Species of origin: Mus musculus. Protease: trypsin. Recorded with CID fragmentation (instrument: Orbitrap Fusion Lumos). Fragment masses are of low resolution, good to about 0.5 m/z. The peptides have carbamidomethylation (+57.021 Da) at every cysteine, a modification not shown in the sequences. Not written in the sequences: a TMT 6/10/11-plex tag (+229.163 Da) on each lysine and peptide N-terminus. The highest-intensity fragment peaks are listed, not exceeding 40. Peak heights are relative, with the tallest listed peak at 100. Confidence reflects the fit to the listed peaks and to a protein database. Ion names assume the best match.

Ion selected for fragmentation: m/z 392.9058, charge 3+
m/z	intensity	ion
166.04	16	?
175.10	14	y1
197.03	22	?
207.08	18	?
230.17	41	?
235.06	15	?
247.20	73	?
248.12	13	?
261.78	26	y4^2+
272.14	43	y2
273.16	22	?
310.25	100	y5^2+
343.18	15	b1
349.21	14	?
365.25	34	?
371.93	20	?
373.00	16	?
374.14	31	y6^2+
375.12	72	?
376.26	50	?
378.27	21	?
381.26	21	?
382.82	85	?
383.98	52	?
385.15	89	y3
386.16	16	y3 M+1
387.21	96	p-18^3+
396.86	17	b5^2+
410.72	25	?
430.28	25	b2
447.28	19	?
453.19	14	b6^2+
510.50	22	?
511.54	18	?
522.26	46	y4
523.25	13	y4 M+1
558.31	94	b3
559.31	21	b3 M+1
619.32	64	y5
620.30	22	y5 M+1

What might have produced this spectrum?
LSQPHLPR
Certainty: high, 99%

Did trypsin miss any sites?
Missed sites: 0.

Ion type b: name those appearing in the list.
b1, b2, b3, b5 and b6.

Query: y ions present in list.
y1, y2, y3, y4, y5 and y6.

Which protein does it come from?
PHD finger protein 3 (Phf3, B2RQG2), residues 838 to 845.